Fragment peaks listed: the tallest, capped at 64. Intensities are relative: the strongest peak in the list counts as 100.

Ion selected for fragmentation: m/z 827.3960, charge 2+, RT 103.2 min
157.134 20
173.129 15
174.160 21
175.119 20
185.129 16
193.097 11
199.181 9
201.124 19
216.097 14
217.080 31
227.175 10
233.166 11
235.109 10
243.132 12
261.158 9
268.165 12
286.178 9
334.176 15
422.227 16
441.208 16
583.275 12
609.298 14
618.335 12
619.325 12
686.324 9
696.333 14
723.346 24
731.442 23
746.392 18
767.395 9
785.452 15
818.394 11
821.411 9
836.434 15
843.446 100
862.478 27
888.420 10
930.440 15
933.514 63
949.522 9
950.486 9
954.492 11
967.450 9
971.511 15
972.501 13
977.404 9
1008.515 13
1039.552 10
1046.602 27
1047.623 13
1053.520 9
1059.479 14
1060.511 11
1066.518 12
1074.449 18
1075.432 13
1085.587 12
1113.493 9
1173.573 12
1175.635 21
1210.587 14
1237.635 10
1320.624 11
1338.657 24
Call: SEVTC[Carbamidomethyl]QLIDFQWK - 90%
Modified residues: carbamidomethylation on C5; Chemical formula: C74H112N18O23S; Share of listed intensity explained: 12%; Cleavages seen: 5 of 12; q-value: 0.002; Order not shown by the fragments: S1-E2, T4-Q6, D9-K13
Fragment annotation: {"y5": 723.346, "y6": 836.434, "y7": 949.522, "y10": 1338.657, "b2": 217.080, "y10-H2O": 1320.624, "prec-H2O++": 818.394}

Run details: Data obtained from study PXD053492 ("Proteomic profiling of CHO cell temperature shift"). The sample analysed here came from Cricetulus griseus. Experimental condition: strain: CHO-K1 (monoclonal antibody producing); material: cells; medium: SFM-II; treatment: temperature shift to 31 °C. Protease: trypsin. Run on Orbitrap Eclipse, fragmented with HCD.